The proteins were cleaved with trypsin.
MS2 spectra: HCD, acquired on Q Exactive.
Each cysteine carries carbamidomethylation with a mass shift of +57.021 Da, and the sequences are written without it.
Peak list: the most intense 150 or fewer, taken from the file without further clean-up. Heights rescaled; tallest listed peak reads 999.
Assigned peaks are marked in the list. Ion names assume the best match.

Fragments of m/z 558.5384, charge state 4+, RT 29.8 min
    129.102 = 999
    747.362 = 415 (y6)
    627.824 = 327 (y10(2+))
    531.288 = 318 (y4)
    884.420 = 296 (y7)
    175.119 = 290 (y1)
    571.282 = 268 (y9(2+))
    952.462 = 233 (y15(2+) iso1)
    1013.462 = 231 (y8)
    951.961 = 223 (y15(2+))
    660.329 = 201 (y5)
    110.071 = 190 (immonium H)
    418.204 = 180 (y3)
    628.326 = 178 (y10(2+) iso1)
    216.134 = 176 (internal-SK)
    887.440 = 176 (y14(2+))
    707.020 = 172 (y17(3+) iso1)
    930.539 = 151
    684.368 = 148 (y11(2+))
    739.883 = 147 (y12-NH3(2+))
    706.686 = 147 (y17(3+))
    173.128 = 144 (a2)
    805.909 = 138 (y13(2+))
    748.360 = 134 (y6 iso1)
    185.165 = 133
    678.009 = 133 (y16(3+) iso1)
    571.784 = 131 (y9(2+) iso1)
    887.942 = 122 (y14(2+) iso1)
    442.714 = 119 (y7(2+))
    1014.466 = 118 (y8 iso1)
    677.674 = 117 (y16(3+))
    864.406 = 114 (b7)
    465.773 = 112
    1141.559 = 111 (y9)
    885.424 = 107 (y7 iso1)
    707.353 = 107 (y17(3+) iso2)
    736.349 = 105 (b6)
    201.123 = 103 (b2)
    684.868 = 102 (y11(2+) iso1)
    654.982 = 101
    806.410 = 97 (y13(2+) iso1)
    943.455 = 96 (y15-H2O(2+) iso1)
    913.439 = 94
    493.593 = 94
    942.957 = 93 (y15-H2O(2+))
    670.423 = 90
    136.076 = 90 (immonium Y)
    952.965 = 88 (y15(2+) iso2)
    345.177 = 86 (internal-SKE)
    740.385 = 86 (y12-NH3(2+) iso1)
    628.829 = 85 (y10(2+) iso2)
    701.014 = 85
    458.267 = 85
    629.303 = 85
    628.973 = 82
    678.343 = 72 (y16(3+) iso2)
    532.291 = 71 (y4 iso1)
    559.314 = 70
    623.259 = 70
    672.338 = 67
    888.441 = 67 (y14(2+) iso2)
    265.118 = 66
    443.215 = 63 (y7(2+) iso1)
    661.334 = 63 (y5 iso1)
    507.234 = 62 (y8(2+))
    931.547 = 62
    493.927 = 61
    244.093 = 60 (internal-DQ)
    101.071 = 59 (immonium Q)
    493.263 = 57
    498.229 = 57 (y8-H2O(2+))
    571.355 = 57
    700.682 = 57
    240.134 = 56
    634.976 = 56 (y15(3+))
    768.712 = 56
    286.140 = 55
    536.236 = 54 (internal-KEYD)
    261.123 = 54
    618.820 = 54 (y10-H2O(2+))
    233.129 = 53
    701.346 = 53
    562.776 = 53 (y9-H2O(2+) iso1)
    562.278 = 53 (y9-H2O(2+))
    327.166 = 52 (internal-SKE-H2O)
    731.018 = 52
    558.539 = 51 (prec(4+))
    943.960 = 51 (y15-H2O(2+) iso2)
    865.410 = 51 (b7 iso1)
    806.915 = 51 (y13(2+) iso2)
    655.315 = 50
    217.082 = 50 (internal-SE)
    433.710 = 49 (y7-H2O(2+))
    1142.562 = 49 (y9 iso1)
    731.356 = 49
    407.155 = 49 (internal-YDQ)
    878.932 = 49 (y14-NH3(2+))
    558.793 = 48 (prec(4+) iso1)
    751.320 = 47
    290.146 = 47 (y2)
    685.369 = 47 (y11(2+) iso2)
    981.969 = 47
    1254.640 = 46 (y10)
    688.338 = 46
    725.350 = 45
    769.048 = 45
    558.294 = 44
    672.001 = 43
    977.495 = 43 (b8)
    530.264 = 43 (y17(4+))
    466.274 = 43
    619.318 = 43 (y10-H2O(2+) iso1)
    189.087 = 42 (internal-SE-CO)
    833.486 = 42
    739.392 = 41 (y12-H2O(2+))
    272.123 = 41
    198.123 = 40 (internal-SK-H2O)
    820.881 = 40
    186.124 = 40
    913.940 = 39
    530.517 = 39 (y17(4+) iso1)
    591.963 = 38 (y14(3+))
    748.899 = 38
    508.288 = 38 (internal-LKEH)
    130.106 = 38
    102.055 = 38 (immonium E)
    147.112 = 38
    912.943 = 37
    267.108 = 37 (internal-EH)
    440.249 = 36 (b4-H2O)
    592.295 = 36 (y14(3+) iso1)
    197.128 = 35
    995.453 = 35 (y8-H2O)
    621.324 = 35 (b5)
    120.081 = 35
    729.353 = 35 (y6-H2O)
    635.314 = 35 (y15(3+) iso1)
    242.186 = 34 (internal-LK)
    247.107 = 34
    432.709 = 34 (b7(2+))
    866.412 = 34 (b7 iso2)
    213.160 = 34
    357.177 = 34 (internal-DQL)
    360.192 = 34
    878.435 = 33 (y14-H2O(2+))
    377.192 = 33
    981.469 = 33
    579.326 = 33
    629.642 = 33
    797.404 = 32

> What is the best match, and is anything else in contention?
LSKEYDQLLKEHSELQDR (0.99)